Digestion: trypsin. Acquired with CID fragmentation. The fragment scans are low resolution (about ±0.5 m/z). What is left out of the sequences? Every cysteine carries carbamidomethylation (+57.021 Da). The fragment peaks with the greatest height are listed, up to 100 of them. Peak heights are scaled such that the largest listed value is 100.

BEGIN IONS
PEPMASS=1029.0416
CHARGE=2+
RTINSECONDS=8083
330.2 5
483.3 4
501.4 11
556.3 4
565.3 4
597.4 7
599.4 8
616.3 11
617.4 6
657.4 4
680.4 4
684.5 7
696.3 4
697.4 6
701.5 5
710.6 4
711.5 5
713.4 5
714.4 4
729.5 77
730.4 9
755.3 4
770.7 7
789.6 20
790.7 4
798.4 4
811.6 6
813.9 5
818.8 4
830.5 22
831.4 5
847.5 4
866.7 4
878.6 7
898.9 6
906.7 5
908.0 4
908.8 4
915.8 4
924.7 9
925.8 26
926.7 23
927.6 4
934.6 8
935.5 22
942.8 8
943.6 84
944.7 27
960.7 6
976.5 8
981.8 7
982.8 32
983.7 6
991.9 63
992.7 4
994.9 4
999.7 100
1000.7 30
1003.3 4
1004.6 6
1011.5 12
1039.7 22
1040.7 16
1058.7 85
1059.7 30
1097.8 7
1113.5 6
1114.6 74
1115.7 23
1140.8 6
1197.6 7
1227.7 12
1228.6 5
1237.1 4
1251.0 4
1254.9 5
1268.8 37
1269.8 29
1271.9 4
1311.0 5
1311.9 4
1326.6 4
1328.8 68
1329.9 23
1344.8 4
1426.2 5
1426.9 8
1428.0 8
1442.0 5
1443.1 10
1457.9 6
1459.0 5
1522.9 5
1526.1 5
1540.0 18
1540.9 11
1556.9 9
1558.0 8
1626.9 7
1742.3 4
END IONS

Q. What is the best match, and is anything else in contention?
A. SGDKIDITIDPIGTLSNQIG
Confidence: 0.99

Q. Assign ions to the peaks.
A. 483.3 b5-H2O | 501.4 b5 | 599.4 b6-NH3 | 616.3 b6 | 617.4 b6 isotope | 701.5 a7 | 711.5 b7-H2O | 729.5 b7 | 730.4 b7 isotope | 789.6 y8 | 790.7 y8 isotope | 830.5 b8 | 831.4 b8 isotope | 943.6 b9 | 944.7 b9 isotope | 982.8 b19-H2O++ | 991.9 b19++ | 999.7 y10 | 1000.7 y10 isotope | 1058.7 b10 | 1059.7 b10 isotope | 1114.6 y11 | 1115.7 y11 isotope | 1227.7 y12 | 1228.6 y12 isotope | 1268.8 b12 | 1269.8 b12 isotope | 1328.8 y13 | 1329.9 y13 isotope | 1426.9 b14 | 1428.0 b14 isotope | 1442.0 y14 | 1522.9 b15-NH3 | 1540.0 b15 | 1540.9 b15 isotope | 1556.9 y15 | 1558.0 y15 isotope | 1626.9 b16